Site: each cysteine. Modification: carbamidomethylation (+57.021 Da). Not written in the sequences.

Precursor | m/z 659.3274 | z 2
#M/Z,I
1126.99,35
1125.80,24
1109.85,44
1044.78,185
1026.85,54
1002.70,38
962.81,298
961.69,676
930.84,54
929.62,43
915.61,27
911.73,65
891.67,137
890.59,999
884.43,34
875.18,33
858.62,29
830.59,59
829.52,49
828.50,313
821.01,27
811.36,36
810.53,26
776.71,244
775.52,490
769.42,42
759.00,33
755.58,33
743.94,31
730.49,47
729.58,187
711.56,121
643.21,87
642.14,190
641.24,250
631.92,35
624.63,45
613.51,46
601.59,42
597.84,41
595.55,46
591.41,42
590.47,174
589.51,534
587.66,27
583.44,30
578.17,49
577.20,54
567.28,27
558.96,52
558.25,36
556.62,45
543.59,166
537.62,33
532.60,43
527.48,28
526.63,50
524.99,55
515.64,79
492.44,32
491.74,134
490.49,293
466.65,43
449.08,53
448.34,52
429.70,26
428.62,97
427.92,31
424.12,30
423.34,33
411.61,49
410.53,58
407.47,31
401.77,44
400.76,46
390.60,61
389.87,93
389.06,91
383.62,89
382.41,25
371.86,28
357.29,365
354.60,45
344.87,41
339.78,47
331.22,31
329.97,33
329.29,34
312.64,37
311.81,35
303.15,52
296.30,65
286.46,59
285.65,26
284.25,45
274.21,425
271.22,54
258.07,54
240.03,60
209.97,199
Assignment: ADGLADWVTDVR
Confidence in the match: firm, 99%
PTMs: none
Formula: C57H88N16O20
Monoisotopic mass: 1316.6361 Da
Share of listed intensity explained: 60%
Bonds covered: 7 of 11
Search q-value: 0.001
Precursor neutral mass: 1316.640 Da
Peak labels:
890.59: y(7)
961.69: y(8)
589.51: y(5)
775.52: y(6)
274.21: y(2)
357.29: b(4)
828.50: b(8)
962.81: y(8) 13C
490.49: y(4)
776.71: y(6) 13C
729.58: b(7)
1044.78: b(10)
590.47: y(5) 13C
543.59: b(6)
891.67: y(7) 13C
711.56: b(7)-H2O
428.62: b(5)
829.52: b(8) 13C
730.49: b(7) 13C
929.62: b(9)
329.29: a(4)
810.53: b(8)-H2O
429.70: b(5) 13C

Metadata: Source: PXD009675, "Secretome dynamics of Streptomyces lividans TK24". The sample is from Streptomyces lividans TK24. Sample details: strain: TK24; material: culture supernatant (secretome); medium: minimal medium; time: late-log exponential phase; method: in-solution digestion. Peptides were generated by digestion with trypsin. Which fragmentation method? CID. Fragments were measured at unit resolution, so match them within 0.5 m/z.